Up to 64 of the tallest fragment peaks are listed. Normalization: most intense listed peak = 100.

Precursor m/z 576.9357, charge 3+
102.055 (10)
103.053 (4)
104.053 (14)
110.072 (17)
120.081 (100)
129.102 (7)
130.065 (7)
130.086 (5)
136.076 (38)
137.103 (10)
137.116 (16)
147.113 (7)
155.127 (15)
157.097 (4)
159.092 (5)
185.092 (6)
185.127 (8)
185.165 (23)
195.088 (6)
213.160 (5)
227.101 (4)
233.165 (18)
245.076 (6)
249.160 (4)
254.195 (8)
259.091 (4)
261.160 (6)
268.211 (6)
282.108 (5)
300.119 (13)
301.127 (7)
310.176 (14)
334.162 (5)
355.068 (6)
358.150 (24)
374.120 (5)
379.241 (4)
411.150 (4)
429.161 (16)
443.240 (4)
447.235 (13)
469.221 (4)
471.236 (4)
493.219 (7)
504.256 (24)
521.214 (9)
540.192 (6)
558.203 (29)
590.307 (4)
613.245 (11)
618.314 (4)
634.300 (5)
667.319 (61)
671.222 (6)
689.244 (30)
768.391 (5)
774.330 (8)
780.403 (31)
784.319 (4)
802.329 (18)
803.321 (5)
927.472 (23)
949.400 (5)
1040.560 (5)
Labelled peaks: [(102.055, "immonium E"), (104.053, "immonium M"), (110.072, "immonium H"), (120.081, "immonium F"), (129.102, "y1-H2O"), (130.086, "y1-NH3"), (136.076, "immonium Y"), (147.113, "y1"), (157.097, "a2"), (185.092, "b2"), (195.088, "int GH"), (233.165, "int LF-CO"), (245.076, "int DE"), (259.091, "int EE"), (261.160, "int LF"), (282.108, "b3-H2O"), (300.119, "b3"), (301.127, "int HY"), (310.176, "y2"), (334.162, "y5 2+"), (358.150, "int YGH"), (374.120, "int DEE"), (411.150, "b4-H2O"), (429.161, "b4"), (447.235, "y3"), (471.236, "int IYGH"), (504.256, "y4"), (521.214, "int YGHY"), (540.192, "b5-H2O"), (558.203, "b5"), (667.319, "y5"), (689.244, "b6"), (774.330, "a7"), (780.403, "y6"), (784.319, "b7-H2O"), (802.329, "b7"), (927.472, "y7"), (949.400, "b8"), (1040.560, "y8")]
Leading candidate: PSDEEMLFIYGHYK, 0.99
Modified residues: none; Molecular formula: C80H113N17O24S; Monoisotopic mass: 1727.7865 Da; Intensity explained: 77%; Cleavages seen: 12 of 13; Organism: Homo sapiens; Measured neutral mass: 1727.785 Da; Residues whose order the peaks leave open: P1-S2

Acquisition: The origin of the sample is Homo sapiens. Digestion protease: trypsin. Fragment ions were generated by HCD.